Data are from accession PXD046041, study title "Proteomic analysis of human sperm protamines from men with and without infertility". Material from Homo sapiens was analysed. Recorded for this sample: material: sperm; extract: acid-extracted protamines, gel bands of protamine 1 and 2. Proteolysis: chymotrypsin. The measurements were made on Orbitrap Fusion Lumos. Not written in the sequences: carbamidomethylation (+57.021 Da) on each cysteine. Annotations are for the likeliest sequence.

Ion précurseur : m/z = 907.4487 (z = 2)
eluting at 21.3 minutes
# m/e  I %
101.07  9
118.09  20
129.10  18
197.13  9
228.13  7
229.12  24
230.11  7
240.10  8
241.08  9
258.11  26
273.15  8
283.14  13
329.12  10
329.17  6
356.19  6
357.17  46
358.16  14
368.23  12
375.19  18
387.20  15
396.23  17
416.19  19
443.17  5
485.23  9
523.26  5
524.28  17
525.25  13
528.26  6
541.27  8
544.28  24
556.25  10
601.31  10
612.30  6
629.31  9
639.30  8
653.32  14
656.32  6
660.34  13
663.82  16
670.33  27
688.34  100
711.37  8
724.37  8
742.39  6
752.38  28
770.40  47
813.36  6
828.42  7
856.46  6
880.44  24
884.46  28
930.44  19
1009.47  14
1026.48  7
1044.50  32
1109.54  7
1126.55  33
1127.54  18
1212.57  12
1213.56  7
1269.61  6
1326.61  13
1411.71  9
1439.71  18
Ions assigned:
118.09: y1+ +V
375.19: y3+ +QE
770.40: y8+
930.44: y9+ +C
1126.55: y11+ +PV
273.15: b3+ +SGK
387.20: b5+ +GG
541.27: b7+ +PG
688.34: b8+ +F
884.46: b10+ +PV
1044.50: b11+ +C
1212.57: b13+ +PA
1269.61: b14+ +G
1326.61: b15+ +G
663.82: b15++
1439.71: b16+ +I
229.12: y2-H2O+
357.17: y3-H2O+
358.16: y3-NH3+
528.26: y5-NH3+
656.32: y7-NH3+
752.38: y8-H2O+
1109.54: y11-NH3+
523.26: b7-H2O+
670.33: b8-H2O+
1026.48: b11-H2O+
660.34: a8+
1411.71: a16+
197.13: PV internal
228.13: GGI internal
230.11: QE-CO internal
240.10: QE-H2O internal
258.11: QE internal
283.14: PAGG internal
329.12: CPA internal
356.19: GGIQ internal
396.23: PAGGI internal
524.28: PAGGIQ internal
525.25: PVCPA internal
101.07: immonium Q
Matches:
* SGKGGPGFPVCPAGGIQEV (prob. 0.99)
Molecular formula: C79H124N22O25S
Theoretical neutral mass: 1812.8829 Da
Mass error: -0.0 ppm
Matched intensity: 74%
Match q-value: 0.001
Protein: Keratin, type II cytoskeletal 4 (KRT4, P19013)
Residues: 94-112
Neutral mass: 1812.883 Da
Cleavage: one end was not made by the enzyme
Residues the ladder does not order: S1-K3, P6-G7, P9-V10, P12-A13, Q17-E18